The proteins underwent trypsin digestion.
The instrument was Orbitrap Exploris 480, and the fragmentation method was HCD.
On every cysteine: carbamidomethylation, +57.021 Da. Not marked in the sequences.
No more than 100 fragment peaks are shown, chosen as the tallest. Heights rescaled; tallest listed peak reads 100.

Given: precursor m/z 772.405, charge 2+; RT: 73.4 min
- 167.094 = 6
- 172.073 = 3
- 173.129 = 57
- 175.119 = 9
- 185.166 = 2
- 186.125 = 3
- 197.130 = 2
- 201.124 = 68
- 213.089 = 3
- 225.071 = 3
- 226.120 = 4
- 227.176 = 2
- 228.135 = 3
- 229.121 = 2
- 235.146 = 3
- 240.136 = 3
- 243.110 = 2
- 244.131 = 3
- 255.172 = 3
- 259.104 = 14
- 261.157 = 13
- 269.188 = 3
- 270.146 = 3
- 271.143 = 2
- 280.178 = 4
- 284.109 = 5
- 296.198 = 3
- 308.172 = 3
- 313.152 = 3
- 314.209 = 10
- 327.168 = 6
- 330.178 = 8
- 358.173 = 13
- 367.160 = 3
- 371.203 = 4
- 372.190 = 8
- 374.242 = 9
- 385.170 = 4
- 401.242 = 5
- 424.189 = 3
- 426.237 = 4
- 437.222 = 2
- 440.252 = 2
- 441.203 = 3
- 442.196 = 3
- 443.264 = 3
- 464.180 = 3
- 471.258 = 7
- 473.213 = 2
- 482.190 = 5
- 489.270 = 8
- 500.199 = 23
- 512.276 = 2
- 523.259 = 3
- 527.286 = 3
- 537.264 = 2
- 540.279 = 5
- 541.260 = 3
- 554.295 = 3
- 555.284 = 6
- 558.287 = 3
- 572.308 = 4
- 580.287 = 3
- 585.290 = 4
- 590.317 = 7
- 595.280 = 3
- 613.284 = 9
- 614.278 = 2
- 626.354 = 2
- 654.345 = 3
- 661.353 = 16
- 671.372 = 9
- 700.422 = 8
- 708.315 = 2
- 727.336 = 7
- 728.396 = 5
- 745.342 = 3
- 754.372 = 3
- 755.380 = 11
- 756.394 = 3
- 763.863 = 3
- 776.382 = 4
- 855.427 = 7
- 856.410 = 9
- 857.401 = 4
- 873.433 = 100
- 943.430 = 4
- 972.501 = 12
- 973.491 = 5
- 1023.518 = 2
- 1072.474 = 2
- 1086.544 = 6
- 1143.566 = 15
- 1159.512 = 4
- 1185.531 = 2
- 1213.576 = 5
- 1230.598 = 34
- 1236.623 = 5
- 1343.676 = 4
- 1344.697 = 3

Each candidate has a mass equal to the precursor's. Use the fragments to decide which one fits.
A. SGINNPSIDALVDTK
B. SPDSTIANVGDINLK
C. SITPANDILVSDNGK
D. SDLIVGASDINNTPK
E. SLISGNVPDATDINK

Pick E, SLISGNVPDATDINK. Matched fragment ions of the b and y series: 1 for A, 1 for B, 2 for C, 2 for D and 18 for E.

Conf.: 99%
Peak assignments: 172.073 [internal GN], 173.129 [a2], 197.130 [internal VP], 201.124 [b2], 213.089 [internal PD], 227.176 [internal LI], 228.135 [internal IN], 229.121 [internal DI], 244.131 [y2-NH3], 259.104 [internal SGN], 261.157 [y2], 271.143 [internal GNV], 296.198 [b3-H2O], 314.209 [b3], 358.173 [internal SGNV], 372.190 [internal ISGN], 374.242 [y3], 401.242 [b4], 437.222 [y8 2+], 440.252 [b5-H2O], 471.258 [y4-H2O], 489.270 [y4], 500.199 [internal PDATD], 554.295 [b6-H2O], 555.284 [b6-NH3], 572.308 [b6], 590.317 [y5], 613.284 [internal PDATDI], 654.345 [b7-NH3], 661.353 [y6], 671.372 [b7], 776.382 [y7], 855.427 [y8-H2O], 856.410 [y8-NH3], 873.433 [y8], 972.501 [y9], 1086.544 [y10], 1143.566 [y11], 1213.576 [y12-NH3], 1230.598 [y12], 1343.676 [y13]